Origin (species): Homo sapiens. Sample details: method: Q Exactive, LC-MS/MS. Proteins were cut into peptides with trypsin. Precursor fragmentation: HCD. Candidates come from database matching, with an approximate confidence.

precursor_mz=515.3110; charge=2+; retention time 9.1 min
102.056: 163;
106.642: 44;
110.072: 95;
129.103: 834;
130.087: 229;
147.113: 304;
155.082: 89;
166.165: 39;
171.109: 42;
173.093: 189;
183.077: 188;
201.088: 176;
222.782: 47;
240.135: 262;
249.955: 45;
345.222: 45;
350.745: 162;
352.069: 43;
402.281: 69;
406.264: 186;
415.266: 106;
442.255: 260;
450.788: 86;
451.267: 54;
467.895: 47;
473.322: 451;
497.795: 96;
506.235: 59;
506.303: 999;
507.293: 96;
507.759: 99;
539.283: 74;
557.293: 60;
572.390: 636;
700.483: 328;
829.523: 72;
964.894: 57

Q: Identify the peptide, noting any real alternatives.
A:
1. EAEKVARVK: 99%

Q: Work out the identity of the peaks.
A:
a1	102.056
y1-H2O	129.103
y1-NH3	130.087
y1	147.113
a2	173.093
b2-H2O	183.077
b2	201.088
y6++	350.745
y3	402.281
y7-H2O++	406.264
y7++	415.266
b8++	442.255
y8++	450.788
y4	473.322
precursor-H2O++	506.303
b5-H2O	539.283
b5	557.293
y5	572.390
y6	700.483
y7	829.523

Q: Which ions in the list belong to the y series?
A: y1, y3, y4, y5, y6, y7 and y8.

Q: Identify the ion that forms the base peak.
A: m/z 506.303 is precursor-H2O++: the whole peptide after loss of water.

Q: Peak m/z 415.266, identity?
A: The m/z 415.266 peak is y7++, meaning the last 7 residues (EKVARVK), charge 2+.